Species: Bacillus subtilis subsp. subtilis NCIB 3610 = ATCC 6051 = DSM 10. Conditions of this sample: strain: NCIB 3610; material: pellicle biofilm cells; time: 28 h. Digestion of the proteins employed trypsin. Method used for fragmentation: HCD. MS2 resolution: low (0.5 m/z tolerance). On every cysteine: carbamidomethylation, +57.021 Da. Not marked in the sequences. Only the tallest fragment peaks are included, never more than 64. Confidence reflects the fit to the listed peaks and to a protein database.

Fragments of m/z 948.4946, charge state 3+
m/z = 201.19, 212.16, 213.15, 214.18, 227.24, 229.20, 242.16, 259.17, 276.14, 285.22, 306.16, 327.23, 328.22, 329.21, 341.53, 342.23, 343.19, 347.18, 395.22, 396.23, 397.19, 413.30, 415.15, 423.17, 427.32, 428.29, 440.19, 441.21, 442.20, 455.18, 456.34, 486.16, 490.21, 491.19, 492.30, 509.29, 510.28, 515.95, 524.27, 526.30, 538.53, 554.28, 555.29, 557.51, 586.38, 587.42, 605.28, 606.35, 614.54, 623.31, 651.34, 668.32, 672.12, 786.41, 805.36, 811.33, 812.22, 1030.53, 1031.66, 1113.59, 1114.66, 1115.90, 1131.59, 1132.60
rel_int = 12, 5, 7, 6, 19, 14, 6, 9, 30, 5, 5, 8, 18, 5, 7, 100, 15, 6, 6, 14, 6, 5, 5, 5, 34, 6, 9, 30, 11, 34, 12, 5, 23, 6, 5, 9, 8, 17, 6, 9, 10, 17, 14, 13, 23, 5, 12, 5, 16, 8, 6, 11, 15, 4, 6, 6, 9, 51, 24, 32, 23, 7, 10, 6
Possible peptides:
#1 FQAGELDWAGM[+15.9949]PLGQLPTESLPTLKK 90%
Modifications: oxidation on M11; Molecular formula: C129H203N31O39S; Mass error: +1.6 ppm; Source protein: Oligopeptide-binding protein OppA (oppA, P24141); Location: 263-288; Measured neutral mass: 2842.462 Da
Interpreted peaks: y5 (586.38), y7 +SL (786.41), y10 +PTE (1113.59), y10^2 (557.51), y15^2 (811.33), b2 +FQ (276.14), b3 +A (347.18), b2-17 (259.17), y14^3 or y9^2 (509.29), y5 isotope (587.42), y10 isotope (1114.66)